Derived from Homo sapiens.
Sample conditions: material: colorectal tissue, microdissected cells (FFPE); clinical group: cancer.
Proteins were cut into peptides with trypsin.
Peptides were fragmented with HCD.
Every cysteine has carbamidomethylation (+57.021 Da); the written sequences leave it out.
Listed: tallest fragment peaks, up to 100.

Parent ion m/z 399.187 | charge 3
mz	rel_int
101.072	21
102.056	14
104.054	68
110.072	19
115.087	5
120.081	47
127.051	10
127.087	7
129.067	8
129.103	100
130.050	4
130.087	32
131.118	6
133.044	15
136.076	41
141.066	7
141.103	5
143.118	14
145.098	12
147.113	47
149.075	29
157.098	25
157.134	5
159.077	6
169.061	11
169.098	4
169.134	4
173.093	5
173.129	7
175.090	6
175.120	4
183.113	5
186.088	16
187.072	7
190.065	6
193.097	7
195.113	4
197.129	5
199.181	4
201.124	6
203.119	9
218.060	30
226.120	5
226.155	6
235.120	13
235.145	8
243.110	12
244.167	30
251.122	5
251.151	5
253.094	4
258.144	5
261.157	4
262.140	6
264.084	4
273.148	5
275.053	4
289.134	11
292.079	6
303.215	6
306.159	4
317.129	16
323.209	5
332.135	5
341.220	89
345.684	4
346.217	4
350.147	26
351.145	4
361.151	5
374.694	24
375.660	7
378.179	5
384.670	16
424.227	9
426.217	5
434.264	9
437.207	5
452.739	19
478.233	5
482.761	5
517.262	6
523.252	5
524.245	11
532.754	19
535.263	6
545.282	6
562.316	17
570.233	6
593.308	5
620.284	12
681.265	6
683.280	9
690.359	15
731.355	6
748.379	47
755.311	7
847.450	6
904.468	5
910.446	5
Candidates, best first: {"MCGVGEQMRK": "secure"}
Theoretical neutral mass: 1194.5308 Da; Matched intensity: 39%; Protein: Inositol 1,4,5-trisphosphate-gated calcium channel ITPR3 (ITPR3, Q14573); Species: Homo sapiens
Annotated peaks:
mz,ion
101.072,immonium Q
102.056,immonium E
104.054,immonium M
129.103,y(1)-H2O
130.087,y(1)-NH3
133.044,immonium C(cam)
147.113,y(1)
264.084,a(2)
273.148,y(4)-NH3++
292.079,b(2)
303.215,y(2)
317.129,CGV internal
374.694,y(6)++
424.227,y(7)++
452.739,y(8)++
524.245,y(9)-NH3++
532.754,y(9)++
545.282,y(4)-NH3
562.316,y(4)
731.355,y(6)-NH3
748.379,y(6)
847.450,y(7)
904.468,y(8)